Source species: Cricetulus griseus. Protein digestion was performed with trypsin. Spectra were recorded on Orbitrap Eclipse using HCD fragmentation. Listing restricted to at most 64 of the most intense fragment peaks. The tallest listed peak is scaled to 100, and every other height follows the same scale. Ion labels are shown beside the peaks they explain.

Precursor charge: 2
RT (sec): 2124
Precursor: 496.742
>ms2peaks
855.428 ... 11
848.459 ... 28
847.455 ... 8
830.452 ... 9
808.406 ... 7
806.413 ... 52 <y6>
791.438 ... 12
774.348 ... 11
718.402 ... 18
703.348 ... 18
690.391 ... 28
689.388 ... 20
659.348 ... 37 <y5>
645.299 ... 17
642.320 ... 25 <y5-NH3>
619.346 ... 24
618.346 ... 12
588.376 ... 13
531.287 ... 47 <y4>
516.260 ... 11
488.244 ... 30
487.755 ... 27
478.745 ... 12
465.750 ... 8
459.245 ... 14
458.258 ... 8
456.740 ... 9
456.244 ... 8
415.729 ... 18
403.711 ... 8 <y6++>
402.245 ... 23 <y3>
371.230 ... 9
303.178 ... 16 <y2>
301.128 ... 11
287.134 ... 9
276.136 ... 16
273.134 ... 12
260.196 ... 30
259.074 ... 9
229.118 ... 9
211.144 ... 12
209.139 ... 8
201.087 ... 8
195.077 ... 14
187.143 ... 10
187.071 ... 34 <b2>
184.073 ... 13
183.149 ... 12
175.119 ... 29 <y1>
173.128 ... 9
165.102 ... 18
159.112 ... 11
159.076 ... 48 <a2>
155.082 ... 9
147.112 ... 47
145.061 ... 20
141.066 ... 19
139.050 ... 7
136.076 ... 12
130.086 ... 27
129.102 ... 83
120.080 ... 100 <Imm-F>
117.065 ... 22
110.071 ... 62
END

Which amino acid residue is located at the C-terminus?
R, arginine.

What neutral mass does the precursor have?
Applying (m/z − 1.00728) × 2 yields 991.469 Da.

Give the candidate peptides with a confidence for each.
#1 GEFQEVQR [99%]